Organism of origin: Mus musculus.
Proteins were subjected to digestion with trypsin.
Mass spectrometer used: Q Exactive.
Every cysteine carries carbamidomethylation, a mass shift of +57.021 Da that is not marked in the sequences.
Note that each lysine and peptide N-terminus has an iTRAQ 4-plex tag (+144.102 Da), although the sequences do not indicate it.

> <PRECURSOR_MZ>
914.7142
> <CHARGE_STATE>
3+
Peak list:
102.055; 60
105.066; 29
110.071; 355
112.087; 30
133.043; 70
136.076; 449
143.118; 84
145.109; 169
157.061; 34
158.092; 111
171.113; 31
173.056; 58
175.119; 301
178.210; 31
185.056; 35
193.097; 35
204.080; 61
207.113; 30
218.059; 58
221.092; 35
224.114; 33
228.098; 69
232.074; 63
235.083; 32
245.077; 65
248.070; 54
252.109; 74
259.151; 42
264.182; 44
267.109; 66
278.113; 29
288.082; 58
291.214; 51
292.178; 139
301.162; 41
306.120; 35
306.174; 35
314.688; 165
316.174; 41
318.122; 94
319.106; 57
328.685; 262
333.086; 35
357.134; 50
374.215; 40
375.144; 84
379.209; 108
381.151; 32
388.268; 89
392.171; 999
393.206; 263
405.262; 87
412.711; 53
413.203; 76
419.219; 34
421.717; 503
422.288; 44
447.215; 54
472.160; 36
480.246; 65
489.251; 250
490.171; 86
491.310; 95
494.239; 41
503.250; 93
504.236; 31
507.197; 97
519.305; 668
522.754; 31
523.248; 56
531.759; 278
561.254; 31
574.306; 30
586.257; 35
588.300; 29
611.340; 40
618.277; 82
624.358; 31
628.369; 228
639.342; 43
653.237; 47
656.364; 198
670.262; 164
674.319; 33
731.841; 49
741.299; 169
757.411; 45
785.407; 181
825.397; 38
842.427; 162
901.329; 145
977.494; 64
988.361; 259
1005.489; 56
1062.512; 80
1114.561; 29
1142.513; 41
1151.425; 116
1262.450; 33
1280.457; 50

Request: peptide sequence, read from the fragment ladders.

For precursor m/z 914.7142 and charge 3+: neutral mass 2741.121 Da.

The y ladder begins at 19.018 (water plus a proton) and is read from the C-terminus:
y1 175.119: +156.101 = R
y3 392.171: +217.052 = a mass that would fit C(+57.02) + G
y4 507.197: +115.026 = D
y5 670.262: +163.065 = Y
y6 741.299: +71.037 = A
y7 901.329: +160.030 = C(+57.02)
y8 988.361: +87.032 = S
y9 1151.425: +163.064 = Y
y10 1280.457: +129.032 = E
From: last y ion; to: whole peptide (MH+); difference: 1461.67 = an unassigned stretch

The b-ion series, read from the N-terminus, with a start of 1.007 (one proton):
b1 292.178: +291.171 = F with the terminal +144.10
b2 405.262: +113.084 = L/I
b3 519.305: +114.043 = N
b4 656.364: +137.059 = H
b5 785.407: +129.043 = E
b6 842.427: +57.020 = G
b7 1005.489: +163.062 = Y
b8 1062.512: +57.023 = G

The complement of y 1280.457 lies 400.17 from b 1062.512: an unassigned stretch

That gives FLNHEGYG<gap 400.17>EYSCAYD<gap 217.052>R; these steps do not settle the rest. I and L are not distinguished.

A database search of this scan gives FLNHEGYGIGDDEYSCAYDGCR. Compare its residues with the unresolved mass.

- IGDD: calculated 400.159, observed 400.17
- GC[+57.0215]: calculated 217.052, observed 217.052
Calculated mass 2741.124 Da; observed 2741.121 Da.

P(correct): 0.99
Fragment ions: imm E at 102.06; imm H at 110.07; imm R-NH3 at 112.09; imm C(cam) at 133.04; imm Y at 136.08; internal GI-CO at 143.12; intact tag at 145.11; y(1)-NH3+ at 158.09; internal GI at 171.11; internal GD at 173.06; y(1)+ at 175.12; internal GY-CO at 193.10; internal CA-CO at 204.08; internal GC at 218.06; internal GY at 221.09; internal NH-CO at 224.11; internal CA at 232.07; internal DE at 245.08; internal SC at 248.07; internal NH at 252.11; a(1)+ at 264.18; internal HE at 267.11; internal GYG at 278.11; internal GDD at 288.08; b(1)+ at 292.18; y(2)-NH3+ at 318.12; internal SCA at 319.11; b(4)++ at 328.69; internal DGC at 333.09; y(3)-NH3+ at 375.14; internal NHE at 381.15; y(3)+ at 392.17; b(5)++ at 393.21; b(2)+ at 405.26; b(6)-H2O++ at 412.71; b(6)-NH3++ at 413.20; b(6)++ at 421.72; y(4)-NH3+ at 490.17; a(3)+ at 491.31; b(7)-H2O++ at 494.24; b(7)++ at 503.25; y(4)+ at 507.20; b(3)+ at 519.31; b(8)-H2O++ at 522.75; b(8)-NH3++ at 523.25; b(8)++ at 531.76; b(9)++ at 588.30; a(4)+ at 628.37; b(4)-NH3+ at 639.34; y(5)-NH3+ at 653.24; b(4)+ at 656.36; y(5)+ at 670.26; b(12)++ at 731.84; y(6)+ at 741.30; a(5)+ at 757.41; b(5)+ at 785.41; b(6)-NH3+ at 825.40; b(6)+ at 842.43; y(7)+ at 901.33; a(7)+ at 977.49; y(8)+ at 988.36; b(7)+ at 1005.49; b(8)+ at 1062.51; y(9)+ at 1151.43; y(10)-H2O+ at 1262.45; y(10)+ at 1280.46